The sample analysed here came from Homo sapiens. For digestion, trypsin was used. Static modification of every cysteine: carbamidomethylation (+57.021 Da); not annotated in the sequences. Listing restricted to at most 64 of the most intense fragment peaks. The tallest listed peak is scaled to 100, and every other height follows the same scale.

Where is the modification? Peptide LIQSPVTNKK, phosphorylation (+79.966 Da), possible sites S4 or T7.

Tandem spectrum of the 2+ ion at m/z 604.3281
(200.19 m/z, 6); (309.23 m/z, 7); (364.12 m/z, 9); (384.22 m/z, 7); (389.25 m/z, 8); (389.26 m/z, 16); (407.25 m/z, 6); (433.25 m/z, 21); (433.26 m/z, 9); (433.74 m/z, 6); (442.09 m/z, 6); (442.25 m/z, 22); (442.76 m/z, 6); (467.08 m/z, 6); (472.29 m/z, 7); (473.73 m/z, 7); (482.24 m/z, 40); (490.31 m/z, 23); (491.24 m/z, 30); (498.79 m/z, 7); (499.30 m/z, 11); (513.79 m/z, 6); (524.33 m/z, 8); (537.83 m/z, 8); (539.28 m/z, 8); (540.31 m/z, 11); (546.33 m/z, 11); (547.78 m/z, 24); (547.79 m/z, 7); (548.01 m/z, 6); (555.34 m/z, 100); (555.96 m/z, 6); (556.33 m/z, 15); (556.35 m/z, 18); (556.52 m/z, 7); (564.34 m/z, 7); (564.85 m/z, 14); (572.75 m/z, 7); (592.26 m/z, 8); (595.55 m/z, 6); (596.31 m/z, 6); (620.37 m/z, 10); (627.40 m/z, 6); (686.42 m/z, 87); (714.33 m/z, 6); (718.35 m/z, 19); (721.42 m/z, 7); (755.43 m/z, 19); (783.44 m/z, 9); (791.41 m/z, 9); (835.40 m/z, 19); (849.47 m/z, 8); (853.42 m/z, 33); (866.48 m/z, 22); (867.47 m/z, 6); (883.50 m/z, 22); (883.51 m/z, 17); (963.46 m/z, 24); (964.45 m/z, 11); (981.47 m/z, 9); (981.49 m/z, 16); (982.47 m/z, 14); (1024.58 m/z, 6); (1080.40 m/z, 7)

The site of modification is S4; the peptide is LIQS(ph)PVTNKK. y4 at 490.31, y6 at 686.42 and b6 at 718.35 can be explained by S4 but not by T7.

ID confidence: confident
Fragment annotation:
y3: 389.25
y8-H3PO4²⁺: 442.25
y4-H2O: 472.29
y8-H2O²⁺: 482.24
y4: 490.31
y8²⁺: 491.24
y9-H3PO4²⁺: 498.79
internal-PVTNK: 540.31
y9²⁺: 547.78
precursor-H3PO4²⁺: 555.34
b6-H3PO4: 620.37
y6: 686.42
b6: 718.35
b7-H3PO4: 721.42
y7-H3PO4: 755.43
y7-H2O: 835.40
y7: 853.42
y8-H3PO4: 883.50
y8-H2O: 963.46
y8-NH3: 964.45
y8: 981.47